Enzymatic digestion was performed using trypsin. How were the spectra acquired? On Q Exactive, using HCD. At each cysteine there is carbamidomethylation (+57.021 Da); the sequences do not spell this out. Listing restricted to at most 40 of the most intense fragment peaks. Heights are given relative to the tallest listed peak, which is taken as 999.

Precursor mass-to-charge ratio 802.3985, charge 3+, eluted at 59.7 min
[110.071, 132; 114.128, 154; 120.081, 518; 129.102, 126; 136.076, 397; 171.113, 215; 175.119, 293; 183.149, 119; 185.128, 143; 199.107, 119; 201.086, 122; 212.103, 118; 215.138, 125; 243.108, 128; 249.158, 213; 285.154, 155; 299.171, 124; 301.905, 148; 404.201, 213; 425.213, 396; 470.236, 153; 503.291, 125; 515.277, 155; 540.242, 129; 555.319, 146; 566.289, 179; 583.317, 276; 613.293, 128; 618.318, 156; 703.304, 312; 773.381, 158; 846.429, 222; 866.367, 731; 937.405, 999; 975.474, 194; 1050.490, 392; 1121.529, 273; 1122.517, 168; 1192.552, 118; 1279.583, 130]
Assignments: 120.081 (imm F); 136.076 (imm Y); 171.113 (b2); 175.119 (y1); 185.128 (AI internal); 199.107 (PT internal); 243.108 (QN internal); 285.154 (NGI internal); 299.171 (b3); 425.213 (y3); 470.236 (b5); 540.242 (y4); 566.289 (b6-NH3); 583.317 (b6); 703.304 (y5); 866.367 (y6); 937.405 (y7); 1050.490 (y8); 1121.529 (y9); 1192.552 (y10); 1279.583 (y11)
Peptide: AVQNGIPTPTFSAAIAYYDSYR
Match probability: 0.99
Also possible: nothing close
Formula: C110H161N27O34
Calculated monoisotopic mass: 2404.1699 Da
Error: +1.6 ppm
Matched intensity: 68%
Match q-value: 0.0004
Measured neutral mass: 2404.174 Da
Specificity: one end was not made by the enzyme
Stretches of unproven order: A1-V2, N4-G5, P7-F11, S20-Y21